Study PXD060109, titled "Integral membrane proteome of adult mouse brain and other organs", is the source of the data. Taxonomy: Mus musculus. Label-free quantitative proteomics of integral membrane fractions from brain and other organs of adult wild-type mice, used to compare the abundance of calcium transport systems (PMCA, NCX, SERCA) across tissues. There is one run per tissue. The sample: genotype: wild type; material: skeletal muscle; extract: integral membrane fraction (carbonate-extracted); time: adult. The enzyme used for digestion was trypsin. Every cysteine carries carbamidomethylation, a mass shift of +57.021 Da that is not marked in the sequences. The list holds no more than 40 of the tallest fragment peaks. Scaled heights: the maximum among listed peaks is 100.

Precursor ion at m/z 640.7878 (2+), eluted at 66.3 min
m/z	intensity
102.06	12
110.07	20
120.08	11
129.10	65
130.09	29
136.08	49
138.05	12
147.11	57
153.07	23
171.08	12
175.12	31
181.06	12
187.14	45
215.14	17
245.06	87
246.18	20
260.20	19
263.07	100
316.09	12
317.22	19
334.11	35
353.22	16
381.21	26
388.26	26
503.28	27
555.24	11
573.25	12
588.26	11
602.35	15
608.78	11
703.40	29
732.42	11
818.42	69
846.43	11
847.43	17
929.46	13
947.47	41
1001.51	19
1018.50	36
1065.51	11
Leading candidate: [Formyl]-SM[Oxidation]AEDTVDAAVK - fair; S[Formyl]M[Oxidation]AEDTVDAAVK - speculative
Positional isomers that this scan does not fully resolve.
Protein match: Glycerol-3-phosphate dehydrogenase, mitochondrial (Gpd2, Q64521)
Residues: 442-453
Protein's organism: Mus musculus
Fragment assignments (best match):
mz,ion
263.07,b2
245.06,b2-H2O
818.42,y8
129.10,y1-H2O
147.11,y1
947.47,y9
1018.50,y10
334.11,b3
703.40,y7
130.09,y1-NH3
503.28,y5
388.26,y4
246.18,y2
317.22,y3
602.35,y6
929.46,y9-H2O
316.09,b3-H2O
102.06,imm. E
608.78,precursor-CH4SO 2+